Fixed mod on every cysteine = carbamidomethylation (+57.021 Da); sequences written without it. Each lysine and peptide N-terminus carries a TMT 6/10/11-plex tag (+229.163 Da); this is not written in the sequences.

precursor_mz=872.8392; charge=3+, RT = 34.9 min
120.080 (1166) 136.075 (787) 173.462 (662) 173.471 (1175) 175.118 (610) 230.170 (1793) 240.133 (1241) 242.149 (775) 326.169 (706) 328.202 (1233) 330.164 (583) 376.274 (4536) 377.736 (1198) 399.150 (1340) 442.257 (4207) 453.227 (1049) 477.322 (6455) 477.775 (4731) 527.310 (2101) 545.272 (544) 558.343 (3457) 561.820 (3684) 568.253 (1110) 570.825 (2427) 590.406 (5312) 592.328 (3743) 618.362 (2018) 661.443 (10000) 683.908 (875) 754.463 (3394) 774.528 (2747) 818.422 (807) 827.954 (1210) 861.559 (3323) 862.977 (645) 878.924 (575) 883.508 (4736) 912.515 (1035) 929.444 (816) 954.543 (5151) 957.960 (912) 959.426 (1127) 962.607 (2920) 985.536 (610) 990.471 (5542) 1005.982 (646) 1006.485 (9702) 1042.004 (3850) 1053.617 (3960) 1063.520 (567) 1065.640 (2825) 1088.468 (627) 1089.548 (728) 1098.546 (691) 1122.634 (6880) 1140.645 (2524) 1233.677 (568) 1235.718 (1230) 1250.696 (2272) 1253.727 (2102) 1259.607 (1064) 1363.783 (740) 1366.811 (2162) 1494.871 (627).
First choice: LGGTPVEAVSLLQCTSIALTK
Match probability: 99%
Chemical formula: C110[13C]8H204N26[15N]2O35S | Mass error: -0.6 ppm | Intensity explained: 55% | Backbone bonds with an ion: 16 of 20 | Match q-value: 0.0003 | Residues whose order the peaks leave open: L1-T4, P5-V6
Matched peaks: y4 (661.443), y8 (1122.634), y2 (477.322), y3 (590.406), b8 (954.543), b7 (883.508), y1 (376.274), b9 (1053.617), y8 2+ (561.820), b4 (558.343), b6 (754.463), y6 (861.559), y7 (962.607), y5 (774.528), b10 (1140.645), y9 (1250.696), b12 (1366.811), b11 (1253.727), cleaved tag (230.170), b11-H2O (1235.718), int LQ (242.149), y10 (1363.783), int PVE (326.169), b13 (1494.871), y9-NH3 (1233.677)

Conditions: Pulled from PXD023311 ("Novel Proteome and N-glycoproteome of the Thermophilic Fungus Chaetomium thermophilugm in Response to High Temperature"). Biological source: Thermochaetoides thermophila. Conditions of this sample: strain: CGMCC 3.17990; material: mycelium; medium: CCM medium; time: 3 days growth; temperature: 30, 50 and 55 °C mixed in one TMT set; fraction: 8. Enzymatic digestion was performed using trypsin. Instrument and fragmentation method: Q Exactive Plus, HCD.